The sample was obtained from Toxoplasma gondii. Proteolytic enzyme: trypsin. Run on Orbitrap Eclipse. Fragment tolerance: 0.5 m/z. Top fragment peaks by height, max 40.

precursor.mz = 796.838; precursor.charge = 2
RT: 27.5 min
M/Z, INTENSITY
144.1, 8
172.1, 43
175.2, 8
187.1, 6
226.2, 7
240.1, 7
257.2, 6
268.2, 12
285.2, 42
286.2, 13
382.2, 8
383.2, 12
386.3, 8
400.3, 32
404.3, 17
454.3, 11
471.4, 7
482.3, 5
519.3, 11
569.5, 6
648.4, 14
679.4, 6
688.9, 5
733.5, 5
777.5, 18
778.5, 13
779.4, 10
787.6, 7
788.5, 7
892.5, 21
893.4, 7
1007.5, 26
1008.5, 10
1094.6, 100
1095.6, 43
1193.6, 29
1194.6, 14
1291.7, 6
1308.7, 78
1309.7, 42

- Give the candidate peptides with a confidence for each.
  * NGIDVSDDEEDTQR (high, 99%)

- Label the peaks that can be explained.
  144.1 → a2
172.1 → b2
175.2 → y1
257.2 → a3
268.2 → b3-NH3
285.2 → b3
382.2 → b4-H2O
383.2 → b4-NH3
386.3 → y3-H2O
400.3 → b4
404.3 → y3
471.4 → a5
482.3 → b5-NH3
519.3 → y4
569.5 → b6-NH3
648.4 → y5
777.5 → y6
892.5 → y7
893.4 → y7 M+1
1007.5 → y8
1008.5 → y8 M+1
1094.6 → y9
1095.6 → y9 M+1
1193.6 → y10
1194.6 → y10 M+1
1291.7 → y11-NH3
1308.7 → y11
1309.7 → y11 M+1